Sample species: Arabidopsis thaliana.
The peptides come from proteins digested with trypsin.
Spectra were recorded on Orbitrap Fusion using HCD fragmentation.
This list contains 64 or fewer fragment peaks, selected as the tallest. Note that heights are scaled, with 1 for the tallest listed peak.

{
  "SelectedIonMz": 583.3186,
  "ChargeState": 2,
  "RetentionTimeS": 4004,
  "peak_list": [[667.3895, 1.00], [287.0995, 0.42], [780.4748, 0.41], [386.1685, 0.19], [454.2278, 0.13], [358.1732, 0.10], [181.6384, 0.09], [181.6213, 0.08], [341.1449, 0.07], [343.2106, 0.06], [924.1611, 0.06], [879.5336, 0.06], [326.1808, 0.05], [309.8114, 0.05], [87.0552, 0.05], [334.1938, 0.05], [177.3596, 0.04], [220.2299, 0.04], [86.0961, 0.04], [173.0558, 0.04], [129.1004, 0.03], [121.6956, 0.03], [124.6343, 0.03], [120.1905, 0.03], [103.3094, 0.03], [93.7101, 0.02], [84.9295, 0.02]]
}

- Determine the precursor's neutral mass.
  1164.623 Da, where the mass equals 2 times (m/z − 1.00728).

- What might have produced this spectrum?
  {"DGNVLPNLPAR": 0.99}

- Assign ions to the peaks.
  * 86.0961 = immonium L/I
* 87.0552 = immonium N
* 173.0558 = b(2)
* 287.0995 = b(3)
* 326.1808 = y(3)-NH3
* 334.1938 = y(6)++
* 343.2106 = y(3)
* 358.1732 = a(4)
* 386.1685 = b(4)
* 667.3895 = y(6)
* 780.4748 = y(7)
* 879.5336 = y(8)

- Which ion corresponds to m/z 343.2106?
  m/z 343.2106 = y(3); the last 3 residues (PAR), charge 1+.